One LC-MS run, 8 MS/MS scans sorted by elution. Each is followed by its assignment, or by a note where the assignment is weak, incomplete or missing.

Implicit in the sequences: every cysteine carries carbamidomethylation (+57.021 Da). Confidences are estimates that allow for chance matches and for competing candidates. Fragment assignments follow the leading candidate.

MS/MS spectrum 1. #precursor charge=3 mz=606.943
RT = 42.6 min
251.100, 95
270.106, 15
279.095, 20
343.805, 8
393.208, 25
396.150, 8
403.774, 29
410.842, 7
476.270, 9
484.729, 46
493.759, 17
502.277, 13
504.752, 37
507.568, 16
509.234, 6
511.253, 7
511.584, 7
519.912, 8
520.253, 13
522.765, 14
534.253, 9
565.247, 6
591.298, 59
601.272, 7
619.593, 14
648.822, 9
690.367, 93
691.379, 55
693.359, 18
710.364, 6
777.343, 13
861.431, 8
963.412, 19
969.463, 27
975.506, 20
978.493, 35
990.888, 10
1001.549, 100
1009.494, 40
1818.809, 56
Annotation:
1818.809 prec
963.412 y_9
693.359 b_6
777.343 y_7
396.150 b_3
601.272 prec-NH3^3
509.234 b_4
Leading candidate: EHEIALYGEGNENTDK
Conf.: 0.90
Calculated mass: 1817.8068 Da
Intensity explained: 13%
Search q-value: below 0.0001
Protein match: Aminopeptidase specific for acidic amino acids (CPM_0400, A0A1N5T150)
Species: Cuniculiplasma divulgatum
Neutral mass: 1817.807 Da

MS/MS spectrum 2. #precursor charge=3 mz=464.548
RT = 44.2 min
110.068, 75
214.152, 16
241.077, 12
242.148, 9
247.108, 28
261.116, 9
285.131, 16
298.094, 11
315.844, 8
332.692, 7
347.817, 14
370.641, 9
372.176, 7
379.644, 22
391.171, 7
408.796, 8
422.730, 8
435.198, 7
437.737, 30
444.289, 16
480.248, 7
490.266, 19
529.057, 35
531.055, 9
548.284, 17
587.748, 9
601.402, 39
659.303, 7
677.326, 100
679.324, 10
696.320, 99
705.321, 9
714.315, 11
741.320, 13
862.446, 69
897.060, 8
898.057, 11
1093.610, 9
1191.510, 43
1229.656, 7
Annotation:
696.320 prec^2
1191.510 y_9
587.748 y_9-NH3^2
Leading candidate: SLCHFDQIDEK
Conf.: 0.60
Other candidates: something unlisted, 0.40
Neutral mass: 1390.622 Da

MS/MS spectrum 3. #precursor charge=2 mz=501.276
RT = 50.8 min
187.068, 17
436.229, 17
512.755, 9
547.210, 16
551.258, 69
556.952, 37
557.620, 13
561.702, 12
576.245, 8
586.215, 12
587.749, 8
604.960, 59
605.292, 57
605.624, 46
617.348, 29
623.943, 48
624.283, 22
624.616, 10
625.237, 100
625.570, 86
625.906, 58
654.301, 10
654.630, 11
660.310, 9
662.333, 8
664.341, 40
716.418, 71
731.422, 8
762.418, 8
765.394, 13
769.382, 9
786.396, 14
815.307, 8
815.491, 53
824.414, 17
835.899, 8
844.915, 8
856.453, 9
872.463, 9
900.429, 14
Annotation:
716.418 y_6
815.491 y_7
617.348 y_5
187.068 b_2
Leading candidate: GEVVDIEIK
Conf.: 0.90
Calculated mass: 1000.5441 Da
Intensity explained: 16%
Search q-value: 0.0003
Protein match: Replication factor A large subunit (CPM_0413, A0A1N5T3C7)
Species: Cuniculiplasma divulgatum
Neutral mass: 1000.537 Da

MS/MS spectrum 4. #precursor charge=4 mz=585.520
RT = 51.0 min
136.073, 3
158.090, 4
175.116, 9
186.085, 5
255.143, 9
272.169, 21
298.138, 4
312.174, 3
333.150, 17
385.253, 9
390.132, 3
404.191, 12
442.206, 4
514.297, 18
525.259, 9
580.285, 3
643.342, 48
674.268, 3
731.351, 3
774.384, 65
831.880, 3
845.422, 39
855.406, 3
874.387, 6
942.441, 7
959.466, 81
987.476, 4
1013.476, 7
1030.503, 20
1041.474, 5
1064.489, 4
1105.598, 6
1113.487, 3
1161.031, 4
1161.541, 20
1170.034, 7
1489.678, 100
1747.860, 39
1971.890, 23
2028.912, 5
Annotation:
175.116 y_1
1170.034 prec^2
874.387 y_7
158.090 y_1-NH3
987.476 y_8
831.880 y_15^2
312.174 y_2
674.268 y_5
Leading candidate: KGTNFESGDDSTIISLSCDHR
Conf.: 0.90
Calculated mass: 2338.0496 Da
Intensity explained: 6%
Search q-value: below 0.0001
Neutral mass: 2338.051 Da

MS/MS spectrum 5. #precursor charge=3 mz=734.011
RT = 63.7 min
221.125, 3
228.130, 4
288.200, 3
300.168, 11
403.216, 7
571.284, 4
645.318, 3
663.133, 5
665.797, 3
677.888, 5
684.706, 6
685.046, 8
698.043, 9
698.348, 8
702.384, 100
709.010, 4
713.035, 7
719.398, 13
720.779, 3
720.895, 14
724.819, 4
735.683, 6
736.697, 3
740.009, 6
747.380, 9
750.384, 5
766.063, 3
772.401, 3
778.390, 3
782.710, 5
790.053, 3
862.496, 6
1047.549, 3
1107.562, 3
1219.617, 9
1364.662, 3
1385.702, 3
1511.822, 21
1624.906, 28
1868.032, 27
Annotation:
1219.617 y_11
750.384 y_6
288.200 y_2
Leading candidate: ESAGSFSDSLPIDSGNFNSLR
Conf.: 0.60
Other candidates: something unlisted, 0.40
Neutral mass: 2199.011 Da

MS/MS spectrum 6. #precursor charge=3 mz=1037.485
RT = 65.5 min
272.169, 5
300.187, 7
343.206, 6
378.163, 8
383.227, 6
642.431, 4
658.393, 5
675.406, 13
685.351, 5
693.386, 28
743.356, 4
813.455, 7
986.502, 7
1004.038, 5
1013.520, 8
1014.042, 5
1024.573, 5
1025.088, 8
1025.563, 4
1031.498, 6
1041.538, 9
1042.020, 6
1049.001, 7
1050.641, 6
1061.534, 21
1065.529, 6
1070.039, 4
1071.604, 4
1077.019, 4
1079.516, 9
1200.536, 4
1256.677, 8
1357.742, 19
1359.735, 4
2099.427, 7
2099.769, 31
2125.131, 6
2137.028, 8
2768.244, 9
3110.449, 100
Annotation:
3110.449 prec
2768.244 b_27
813.455 y_9
1031.498 prec-H2O^3
343.206 y_3
272.169 y_2
Leading candidate: SQGLNSSNGFYSIYYDEDGTVTGAGIAAPR
Conf.: 0.60
Other candidates: something unlisted, 0.40
Neutral mass: 3109.433 Da

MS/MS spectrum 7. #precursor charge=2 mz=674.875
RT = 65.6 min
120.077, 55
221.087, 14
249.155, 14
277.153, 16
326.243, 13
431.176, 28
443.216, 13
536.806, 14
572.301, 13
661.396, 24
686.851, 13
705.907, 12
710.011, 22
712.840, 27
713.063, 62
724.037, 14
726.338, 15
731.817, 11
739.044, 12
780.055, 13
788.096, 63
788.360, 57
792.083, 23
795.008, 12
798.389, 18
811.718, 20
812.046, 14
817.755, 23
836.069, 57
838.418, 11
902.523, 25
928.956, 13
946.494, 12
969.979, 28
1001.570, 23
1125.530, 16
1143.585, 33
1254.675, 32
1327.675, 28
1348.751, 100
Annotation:
1348.751 prec
1001.570 y_9
277.153 b_2
536.806 y_10^2
249.155 a_2
Leading candidate: LYAPIAPFITDK
Conf.: 0.60
Other candidates: something unlisted, 0.40
Neutral mass: 1347.735 Da

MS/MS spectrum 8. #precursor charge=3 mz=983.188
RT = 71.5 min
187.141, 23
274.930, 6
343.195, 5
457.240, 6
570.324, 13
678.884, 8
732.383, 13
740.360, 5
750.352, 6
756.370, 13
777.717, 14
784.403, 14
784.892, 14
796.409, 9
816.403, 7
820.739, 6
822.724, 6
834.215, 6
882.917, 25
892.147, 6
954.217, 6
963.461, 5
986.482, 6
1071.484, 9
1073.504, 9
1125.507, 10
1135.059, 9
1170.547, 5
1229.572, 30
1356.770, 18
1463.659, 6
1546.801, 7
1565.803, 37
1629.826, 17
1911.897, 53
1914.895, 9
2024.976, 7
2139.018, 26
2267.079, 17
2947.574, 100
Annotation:
2947.574 prec
1356.770 y_12
796.409 b_15^2
678.884 y_12^2
Leading candidate: VQIGGHVNLSEDQTIPVEESVIILTEK
Conf.: 0.60
Other candidates: something unlisted, 0.40
Neutral mass: 2946.542 Da

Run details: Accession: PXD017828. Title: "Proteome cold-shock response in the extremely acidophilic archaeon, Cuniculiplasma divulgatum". Source species: Cuniculiplasma divulgatum. The study asks how the acidophilic archaeon Cuniculiplasma divulgatum responds to a short cold shock. Triplicate exponential cultures grown at 37 °C were split; one half was placed at 0 °C for 3 h while the other half stayed at 37 °C, and intracellular proteomes were compared by label-free quantification. The protease here was trypsin.